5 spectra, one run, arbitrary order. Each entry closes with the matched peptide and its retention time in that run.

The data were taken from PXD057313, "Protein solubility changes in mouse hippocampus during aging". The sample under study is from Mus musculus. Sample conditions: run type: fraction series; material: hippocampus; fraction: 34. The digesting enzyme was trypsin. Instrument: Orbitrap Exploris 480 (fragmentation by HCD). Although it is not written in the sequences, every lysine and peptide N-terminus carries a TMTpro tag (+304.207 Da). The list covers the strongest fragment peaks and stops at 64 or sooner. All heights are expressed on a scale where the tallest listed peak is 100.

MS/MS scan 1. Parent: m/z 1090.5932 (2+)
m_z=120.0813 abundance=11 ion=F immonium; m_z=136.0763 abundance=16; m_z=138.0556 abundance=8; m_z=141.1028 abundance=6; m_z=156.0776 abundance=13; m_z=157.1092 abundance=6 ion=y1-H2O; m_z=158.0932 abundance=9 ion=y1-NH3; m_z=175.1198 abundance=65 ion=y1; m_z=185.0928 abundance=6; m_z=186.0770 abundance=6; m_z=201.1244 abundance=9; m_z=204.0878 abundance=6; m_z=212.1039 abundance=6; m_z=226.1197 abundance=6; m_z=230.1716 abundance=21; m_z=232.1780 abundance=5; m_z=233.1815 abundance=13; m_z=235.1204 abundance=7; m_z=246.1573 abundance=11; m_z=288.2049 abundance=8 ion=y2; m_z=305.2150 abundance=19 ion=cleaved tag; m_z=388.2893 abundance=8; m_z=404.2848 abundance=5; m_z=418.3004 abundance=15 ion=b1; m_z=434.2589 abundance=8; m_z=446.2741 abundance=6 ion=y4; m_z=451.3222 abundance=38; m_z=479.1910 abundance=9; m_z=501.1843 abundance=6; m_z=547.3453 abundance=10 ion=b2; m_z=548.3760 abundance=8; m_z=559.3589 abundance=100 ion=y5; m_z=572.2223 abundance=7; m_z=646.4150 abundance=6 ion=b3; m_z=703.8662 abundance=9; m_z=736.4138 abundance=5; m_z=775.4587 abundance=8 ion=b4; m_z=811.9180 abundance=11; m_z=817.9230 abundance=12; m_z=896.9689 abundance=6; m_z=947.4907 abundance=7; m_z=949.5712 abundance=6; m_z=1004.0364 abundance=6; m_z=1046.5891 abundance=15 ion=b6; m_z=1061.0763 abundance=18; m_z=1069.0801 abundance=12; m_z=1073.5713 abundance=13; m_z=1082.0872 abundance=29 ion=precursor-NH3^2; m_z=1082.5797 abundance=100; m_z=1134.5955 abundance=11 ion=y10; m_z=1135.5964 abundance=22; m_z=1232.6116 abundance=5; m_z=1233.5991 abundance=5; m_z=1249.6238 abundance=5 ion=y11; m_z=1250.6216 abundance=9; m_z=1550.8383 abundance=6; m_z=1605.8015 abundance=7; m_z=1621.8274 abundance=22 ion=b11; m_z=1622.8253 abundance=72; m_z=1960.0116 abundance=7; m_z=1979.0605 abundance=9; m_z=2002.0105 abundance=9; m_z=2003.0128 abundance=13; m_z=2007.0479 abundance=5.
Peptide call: LEVERDNFAQDLGTLR 99%
RT: 91.0 min

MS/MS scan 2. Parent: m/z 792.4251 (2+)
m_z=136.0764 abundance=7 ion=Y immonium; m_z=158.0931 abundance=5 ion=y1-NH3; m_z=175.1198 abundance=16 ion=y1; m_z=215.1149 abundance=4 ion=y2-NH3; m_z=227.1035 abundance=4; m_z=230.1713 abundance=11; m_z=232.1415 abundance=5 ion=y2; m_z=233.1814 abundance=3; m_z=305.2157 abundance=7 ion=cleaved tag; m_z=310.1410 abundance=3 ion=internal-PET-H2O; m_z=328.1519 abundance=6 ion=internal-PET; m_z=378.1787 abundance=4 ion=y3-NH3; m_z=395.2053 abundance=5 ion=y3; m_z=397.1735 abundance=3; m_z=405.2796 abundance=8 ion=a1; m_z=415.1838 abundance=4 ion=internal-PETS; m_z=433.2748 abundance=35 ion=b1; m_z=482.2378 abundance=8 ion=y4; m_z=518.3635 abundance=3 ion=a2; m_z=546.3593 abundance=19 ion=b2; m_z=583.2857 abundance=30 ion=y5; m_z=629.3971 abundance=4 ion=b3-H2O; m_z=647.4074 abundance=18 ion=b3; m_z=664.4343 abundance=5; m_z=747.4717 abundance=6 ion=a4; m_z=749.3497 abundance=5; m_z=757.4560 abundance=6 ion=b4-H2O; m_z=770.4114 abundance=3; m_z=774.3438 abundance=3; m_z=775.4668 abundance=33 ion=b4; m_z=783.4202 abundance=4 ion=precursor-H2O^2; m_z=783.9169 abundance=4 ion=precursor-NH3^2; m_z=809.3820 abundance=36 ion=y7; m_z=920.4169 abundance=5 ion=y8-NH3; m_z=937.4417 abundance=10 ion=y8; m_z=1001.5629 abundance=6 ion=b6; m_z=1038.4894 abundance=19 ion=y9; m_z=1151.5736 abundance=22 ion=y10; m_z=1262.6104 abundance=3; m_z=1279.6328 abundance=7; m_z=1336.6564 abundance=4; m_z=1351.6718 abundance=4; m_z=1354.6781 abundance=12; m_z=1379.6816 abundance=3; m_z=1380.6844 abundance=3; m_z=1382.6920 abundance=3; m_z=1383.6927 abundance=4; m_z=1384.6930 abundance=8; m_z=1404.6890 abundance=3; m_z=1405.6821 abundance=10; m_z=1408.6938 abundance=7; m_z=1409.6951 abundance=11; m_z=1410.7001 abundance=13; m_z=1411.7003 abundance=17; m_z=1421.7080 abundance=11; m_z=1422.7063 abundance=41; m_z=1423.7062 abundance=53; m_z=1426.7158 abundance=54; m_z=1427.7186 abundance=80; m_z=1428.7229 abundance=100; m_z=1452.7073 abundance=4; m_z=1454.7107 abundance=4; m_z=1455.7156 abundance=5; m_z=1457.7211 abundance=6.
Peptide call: QLTQPETSYGR 99%
RT: 61.6 min

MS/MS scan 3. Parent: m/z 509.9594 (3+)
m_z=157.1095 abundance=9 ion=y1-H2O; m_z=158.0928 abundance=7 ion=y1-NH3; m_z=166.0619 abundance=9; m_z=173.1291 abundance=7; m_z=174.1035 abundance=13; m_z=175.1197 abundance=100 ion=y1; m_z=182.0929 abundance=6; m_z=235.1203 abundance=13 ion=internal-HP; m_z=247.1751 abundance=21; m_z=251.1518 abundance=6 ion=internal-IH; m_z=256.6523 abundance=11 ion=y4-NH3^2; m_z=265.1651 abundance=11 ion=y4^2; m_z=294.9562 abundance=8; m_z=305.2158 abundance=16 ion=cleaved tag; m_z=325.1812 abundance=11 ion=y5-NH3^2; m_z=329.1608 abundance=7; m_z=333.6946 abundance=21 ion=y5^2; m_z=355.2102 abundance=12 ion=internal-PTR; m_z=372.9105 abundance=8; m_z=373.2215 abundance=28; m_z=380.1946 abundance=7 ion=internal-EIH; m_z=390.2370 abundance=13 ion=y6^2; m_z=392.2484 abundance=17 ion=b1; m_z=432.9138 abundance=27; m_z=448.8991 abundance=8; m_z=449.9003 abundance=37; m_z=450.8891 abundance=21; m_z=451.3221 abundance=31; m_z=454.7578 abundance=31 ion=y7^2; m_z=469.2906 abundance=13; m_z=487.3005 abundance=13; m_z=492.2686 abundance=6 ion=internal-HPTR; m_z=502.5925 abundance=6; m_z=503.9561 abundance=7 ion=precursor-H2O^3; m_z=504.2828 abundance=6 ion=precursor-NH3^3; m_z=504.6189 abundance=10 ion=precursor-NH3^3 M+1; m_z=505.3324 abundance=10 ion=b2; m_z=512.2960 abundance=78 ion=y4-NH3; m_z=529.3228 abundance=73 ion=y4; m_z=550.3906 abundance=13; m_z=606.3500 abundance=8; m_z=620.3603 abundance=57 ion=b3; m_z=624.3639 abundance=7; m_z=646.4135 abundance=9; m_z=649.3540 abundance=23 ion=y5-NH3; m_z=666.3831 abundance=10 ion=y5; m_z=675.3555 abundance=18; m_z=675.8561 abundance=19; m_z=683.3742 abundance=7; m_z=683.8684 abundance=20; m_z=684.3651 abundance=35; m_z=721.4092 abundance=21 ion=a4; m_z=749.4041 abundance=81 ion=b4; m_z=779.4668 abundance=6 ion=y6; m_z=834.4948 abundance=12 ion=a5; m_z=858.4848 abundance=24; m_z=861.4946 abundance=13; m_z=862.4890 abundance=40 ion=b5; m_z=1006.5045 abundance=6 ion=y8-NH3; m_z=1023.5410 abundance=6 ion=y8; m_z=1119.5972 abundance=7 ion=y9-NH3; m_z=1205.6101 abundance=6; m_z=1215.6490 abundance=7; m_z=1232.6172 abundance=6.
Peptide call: SLDEIHPTRR 99%
RT: 34.0 min

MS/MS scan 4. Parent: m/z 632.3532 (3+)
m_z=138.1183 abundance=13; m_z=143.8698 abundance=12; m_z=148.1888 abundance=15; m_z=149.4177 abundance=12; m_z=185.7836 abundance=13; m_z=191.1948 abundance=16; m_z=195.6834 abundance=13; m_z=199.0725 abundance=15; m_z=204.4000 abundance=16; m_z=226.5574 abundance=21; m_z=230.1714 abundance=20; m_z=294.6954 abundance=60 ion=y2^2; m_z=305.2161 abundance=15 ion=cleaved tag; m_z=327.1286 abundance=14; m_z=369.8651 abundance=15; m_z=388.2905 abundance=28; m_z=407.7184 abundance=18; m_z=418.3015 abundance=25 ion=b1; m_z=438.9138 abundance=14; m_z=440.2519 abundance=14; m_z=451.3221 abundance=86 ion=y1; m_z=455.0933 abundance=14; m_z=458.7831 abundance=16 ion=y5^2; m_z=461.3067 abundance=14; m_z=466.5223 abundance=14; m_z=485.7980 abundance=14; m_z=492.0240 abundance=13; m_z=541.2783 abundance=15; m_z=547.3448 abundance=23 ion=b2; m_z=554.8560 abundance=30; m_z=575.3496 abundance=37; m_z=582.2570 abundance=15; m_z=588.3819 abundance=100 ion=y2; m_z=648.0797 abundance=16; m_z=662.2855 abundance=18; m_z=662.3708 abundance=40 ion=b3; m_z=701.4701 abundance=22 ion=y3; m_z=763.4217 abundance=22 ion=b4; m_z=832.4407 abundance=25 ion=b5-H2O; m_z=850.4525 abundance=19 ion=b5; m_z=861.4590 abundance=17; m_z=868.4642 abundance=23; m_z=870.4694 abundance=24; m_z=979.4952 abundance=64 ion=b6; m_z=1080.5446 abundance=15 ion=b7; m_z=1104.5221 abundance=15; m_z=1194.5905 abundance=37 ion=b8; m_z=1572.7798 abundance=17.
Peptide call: LEDTSETNLHK 99%
RT: 82.5 min

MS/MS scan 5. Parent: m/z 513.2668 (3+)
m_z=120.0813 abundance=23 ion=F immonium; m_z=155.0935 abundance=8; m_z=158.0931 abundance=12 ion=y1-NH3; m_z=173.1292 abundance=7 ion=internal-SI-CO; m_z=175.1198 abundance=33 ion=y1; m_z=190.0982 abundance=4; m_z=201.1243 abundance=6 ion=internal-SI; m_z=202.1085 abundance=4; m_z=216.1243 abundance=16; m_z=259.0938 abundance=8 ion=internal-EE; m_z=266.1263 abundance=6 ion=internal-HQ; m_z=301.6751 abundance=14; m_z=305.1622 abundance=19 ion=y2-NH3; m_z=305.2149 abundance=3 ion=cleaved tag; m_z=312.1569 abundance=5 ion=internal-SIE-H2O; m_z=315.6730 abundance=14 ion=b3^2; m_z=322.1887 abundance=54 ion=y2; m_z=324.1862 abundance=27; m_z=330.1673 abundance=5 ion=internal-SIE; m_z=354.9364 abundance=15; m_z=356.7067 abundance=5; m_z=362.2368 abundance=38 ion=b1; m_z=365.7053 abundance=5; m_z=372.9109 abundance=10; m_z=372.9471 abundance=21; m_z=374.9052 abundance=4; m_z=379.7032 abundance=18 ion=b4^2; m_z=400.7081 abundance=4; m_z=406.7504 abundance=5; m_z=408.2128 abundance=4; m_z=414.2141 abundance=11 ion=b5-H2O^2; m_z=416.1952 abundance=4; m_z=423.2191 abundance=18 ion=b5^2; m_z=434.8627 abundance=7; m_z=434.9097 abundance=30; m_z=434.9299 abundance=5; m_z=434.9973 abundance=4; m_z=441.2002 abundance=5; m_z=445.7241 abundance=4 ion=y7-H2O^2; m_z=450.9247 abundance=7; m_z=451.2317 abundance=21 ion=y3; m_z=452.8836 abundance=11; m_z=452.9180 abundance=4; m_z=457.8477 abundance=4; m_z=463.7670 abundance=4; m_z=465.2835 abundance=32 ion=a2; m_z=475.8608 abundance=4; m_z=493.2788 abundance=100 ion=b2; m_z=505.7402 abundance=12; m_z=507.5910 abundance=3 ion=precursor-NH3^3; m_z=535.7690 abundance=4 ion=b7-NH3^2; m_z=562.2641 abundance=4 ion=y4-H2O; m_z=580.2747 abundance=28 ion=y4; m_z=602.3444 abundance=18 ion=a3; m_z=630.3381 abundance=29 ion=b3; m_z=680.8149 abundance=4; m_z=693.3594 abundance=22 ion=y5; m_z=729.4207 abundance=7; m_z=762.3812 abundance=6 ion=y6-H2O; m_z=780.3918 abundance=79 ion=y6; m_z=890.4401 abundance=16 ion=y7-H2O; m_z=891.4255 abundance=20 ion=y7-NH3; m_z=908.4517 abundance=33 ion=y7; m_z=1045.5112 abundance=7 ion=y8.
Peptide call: GMHQSIEEFR 99%
RT: 63.8 min